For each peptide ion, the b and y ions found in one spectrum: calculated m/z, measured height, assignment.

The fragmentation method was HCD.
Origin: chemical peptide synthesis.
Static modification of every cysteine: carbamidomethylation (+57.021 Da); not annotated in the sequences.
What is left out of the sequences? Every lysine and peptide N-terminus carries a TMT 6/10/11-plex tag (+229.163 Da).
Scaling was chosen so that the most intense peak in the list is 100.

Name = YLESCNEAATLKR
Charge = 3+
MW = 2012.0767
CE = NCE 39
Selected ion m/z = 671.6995
mass/charge;INTENSITY;assignment
393.2336;100;b1+
635.3602;95;b3+
175.1190;85;y1+
444.7950;80;y6++
506.3176;61;b2+
689.8691;51;y10++
722.3922;51;b4+
810.9325;51;y12++
882.4229;34;b5+
919.9897;32;b12++
754.3904;29;y11++
888.5828;29;y6+
817.5457;27;y5+
996.4658;24;b6+
746.5086;17;y4+
1125.5084;15;b7+
566.3378;12;y8++
646.3531;12;y9++
323.2341;10;y3++
373.7579;10;y4++
409.2765;10;y5++
509.3163;10;y7++
645.4609;10;y3+
1017.6254;10;y7+
1378.7310;10;y10+
1131.6683;7;y8+
1291.6990;7;y9+
266.6920;5;y2++
532.3768;5;y2+
$$$$

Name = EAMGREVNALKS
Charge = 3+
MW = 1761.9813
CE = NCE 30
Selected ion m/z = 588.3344
mass/charge;INTENSITY;assignment
463.3078;100;y2+
702.8951;91;y11++
387.7101;78;b5++
576.3918;71;y3+
647.4290;70;y4+
761.4719;53;y5+
359.2128;44;b1+
452.2314;40;b6++
561.2904;40;b3+
558.7871;34;b8++
594.3057;30;b9++
430.2499;23;b2+
601.8564;21;y9++
667.3766;21;y10++
501.7656;20;b7++
650.8477;20;b10++
618.3119;18;b4+
860.5403;18;y6+
989.5829;16;y7+
573.3456;15;y8++
$$$$

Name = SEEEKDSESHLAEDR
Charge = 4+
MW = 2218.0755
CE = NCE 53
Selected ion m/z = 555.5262
mass/charge;INTENSITY;assignment
175.1190;100;y1+
490.2256;56;y4+
290.1459;55;y2+
588.8110;50;b6++
603.3097;44;y5+
446.2448;31;b2+
575.2874;28;b3+
317.2022;17;b1+
704.3300;14;b4+
696.8484;13;b8++
531.2976;12;b5++
632.3271;11;b7++
419.1885;9;y3+
740.3686;7;y6+
370.6879;2;y6++
758.3837;2;y11++
827.4006;2;y7+
$$$$

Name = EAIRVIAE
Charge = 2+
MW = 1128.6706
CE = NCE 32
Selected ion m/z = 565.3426
mass/charge;INTENSITY;assignment
491.8160;100;b7++
771.4723;80;y7+
350.2212;73;b4++
456.2974;65;b6++
219.0975;47;y2+
543.3340;45;b3+
359.2128;37;b1+
399.7554;29;b5++
430.2499;29;b2+
148.0604;24;y1+
700.4352;20;y6+
350.7213;14;y6++
587.3511;10;y5+
332.1816;6;y3+
699.4351;6;b4+
$$$$